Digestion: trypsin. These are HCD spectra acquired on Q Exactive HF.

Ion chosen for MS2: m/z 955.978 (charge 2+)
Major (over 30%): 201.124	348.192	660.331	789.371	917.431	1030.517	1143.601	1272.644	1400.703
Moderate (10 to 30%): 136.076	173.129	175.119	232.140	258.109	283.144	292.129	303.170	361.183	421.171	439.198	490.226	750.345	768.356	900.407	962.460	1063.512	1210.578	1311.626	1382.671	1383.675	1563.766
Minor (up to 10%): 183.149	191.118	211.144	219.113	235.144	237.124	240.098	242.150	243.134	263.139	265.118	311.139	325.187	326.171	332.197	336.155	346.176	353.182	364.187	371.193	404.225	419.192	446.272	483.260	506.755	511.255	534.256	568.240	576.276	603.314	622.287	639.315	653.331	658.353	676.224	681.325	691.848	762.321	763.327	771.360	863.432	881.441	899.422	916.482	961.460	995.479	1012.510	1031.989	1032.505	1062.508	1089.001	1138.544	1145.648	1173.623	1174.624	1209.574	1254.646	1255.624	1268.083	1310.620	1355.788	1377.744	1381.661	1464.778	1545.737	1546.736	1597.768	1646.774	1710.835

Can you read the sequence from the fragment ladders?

Precursor m/z 955.978, charge 2+, neutral mass 1909.941 Da.

y ladder as read from the C-terminus, with water plus a proton (19.018) as the base:
y1 175.119: +156.101 = R
y2 232.140: +57.021 = G
y3 361.183: +129.043 = E
y4 490.226: +129.043 = E
y5 603.314: +113.088 = L/I
y6 660.331: +57.017 = G
y7 789.371: +129.040 = E
y8 917.431: +128.060 = Q
y9 1030.517: +113.086 = L/I
y10 1143.601: +113.084 = L/I
y11 1272.644: +129.043 = E
y12 1400.703: +128.059 = Q
y13 1563.766: +163.063 = Y
y14 1710.835: +147.069 = F
From: last y ion; to: whole peptide (MH+); difference: 200.11 = maybe L/I + S, or T + V; order not shown

The b ions, taken from the N-terminus, build up from a proton (1.007):
b2 201.124: +200.117 = maybe L/I + S, or T + V; order not shown
b3 348.192: +147.068 = F
b4 511.255: +163.063 = Y
b5 639.315: +128.060 = Q
b6 768.356: +129.041 = E
b7 881.441: +113.085 = L/I

These singly charged ions give only part of the sequence: <200.117>FYQELLQEGLEEGR. Read L as L or I.

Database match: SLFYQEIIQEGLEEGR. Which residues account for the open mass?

- SL: calculated 200.116, observed 200.117
Its calculated mass is 1909.942 Da, and the precursor gives 1909.941.

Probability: 0.99
Peak identities:
- 1030.517: y9
- 917.431: y8
- 1272.644: y11
- 1143.601: y10
- 660.331: y6
- 1400.703: y12
- 348.192: b3
- 201.124: b2
- 789.371: y7
- 136.076: immonium Y
- 1563.766: y13
- 173.129: a2
- 1383.675: y12-17
- 232.140: y2
- 768.356: b6
- 361.183: y3
- 490.226: y4
- 292.129: YQ internal
- 900.407: y8-17
- 421.171: YQE internal
- 283.144: FY-28 internal
- 175.119: y1
- 750.345: b6-18
- 258.109: QE internal
- 439.198: FYQ internal
- 568.240: FYQE internal
- 1012.510: y9-18
- 311.139: FY internal
- 511.255: b4
- 881.441: b7
- 1710.835: y14
- 899.422: y8-18
- 371.193: QEI internal
- 353.182: QEI-18 internal
- 534.256: YQEI internal
- 863.432: b7-18
- 603.314: y5
- 691.848: y12-18^2+
- 240.098: QE-18 internal
- 483.260: a4
- 1546.736: y13-17
- 1255.624: y11-17
- 639.315: b5
- 622.287: b5-17
- 506.755: y9-18^2+
- 243.134: EI internal
- 242.150: IQ internal
- 771.360: y7-18
Likely co-fragmented peptide: YVTYATFTGDASVLEDR/2 at m/z 954.46, with b2 263.139, b3 364.187, y3 419.192, y9 961.460, y10 1062.508, y11 1209.574, y12 1310.620, y13 1381.661